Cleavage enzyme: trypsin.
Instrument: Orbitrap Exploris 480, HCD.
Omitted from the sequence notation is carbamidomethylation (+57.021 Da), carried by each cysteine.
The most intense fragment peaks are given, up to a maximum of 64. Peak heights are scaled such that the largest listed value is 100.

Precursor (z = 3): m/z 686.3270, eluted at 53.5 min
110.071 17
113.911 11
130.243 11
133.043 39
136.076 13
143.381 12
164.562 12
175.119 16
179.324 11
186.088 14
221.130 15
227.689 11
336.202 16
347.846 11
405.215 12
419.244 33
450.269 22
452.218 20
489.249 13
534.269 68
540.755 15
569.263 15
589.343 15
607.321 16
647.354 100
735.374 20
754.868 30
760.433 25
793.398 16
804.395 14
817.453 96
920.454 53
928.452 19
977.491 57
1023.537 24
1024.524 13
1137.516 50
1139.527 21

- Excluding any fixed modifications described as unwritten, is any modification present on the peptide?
  No, none to report.

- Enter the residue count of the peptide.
  The peptide is 17 residues long.

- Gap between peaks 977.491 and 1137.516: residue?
  The match is cysteine (C) with carbamidomethylation: gap 160.025, residue mass 160.031.

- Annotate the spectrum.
  110.071 is immonium H, 133.043 is immonium C(cam), 175.119 is y1, 186.088 is QG internal, 419.244 is y3, 452.218 is b8-NH3++, 489.249 is y8++, 534.269 is y4, 540.755 is b9++, 569.263 is y9++, 607.321 is b5, 647.354 is y5, 735.374 is b6, 760.433 is y6, 817.453 is y7, 920.454 is b8, 977.491 is y8, 1137.516 is y9

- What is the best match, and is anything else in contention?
  LIHENQGQCCGLIDLMR
Confidence: 0.99

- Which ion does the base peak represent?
  m/z 647.354 is identified as y5, representing the last 5 residues (IDLMR), charge 1+.